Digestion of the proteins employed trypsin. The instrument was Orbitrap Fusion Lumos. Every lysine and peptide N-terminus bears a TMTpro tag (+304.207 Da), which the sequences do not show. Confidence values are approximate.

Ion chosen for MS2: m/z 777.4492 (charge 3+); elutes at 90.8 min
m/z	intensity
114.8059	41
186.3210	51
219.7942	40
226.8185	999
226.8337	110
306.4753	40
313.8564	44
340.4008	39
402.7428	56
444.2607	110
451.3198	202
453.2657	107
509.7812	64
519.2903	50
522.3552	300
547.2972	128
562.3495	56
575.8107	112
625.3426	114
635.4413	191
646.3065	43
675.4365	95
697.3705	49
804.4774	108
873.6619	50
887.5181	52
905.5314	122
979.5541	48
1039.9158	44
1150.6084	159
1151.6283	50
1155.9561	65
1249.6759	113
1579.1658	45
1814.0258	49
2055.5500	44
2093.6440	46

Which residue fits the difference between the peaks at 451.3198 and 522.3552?
The gap comes to 71.0354. The residue that fits is alanine (A), residue mass 71.0371.

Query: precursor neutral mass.
With 1.00728 as the proton mass, (m/z − 1.00728) × 3 = 2329.326 Da.

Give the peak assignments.
y1 = 451.3198; y2 = 522.3552; b3 = 562.3495; y3 = 635.4413; b4 = 675.4365; b5 = 804.4774; b6-H2O = 887.5181; b6 = 905.5314; b9 = 1150.6084; b10 = 1249.6759

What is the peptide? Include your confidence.
1. SLGIETMGGVMTTLIAK | very high, 99%

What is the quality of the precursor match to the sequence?
A theoretical m/z of 777.4488 puts the error at +0.5 ppm.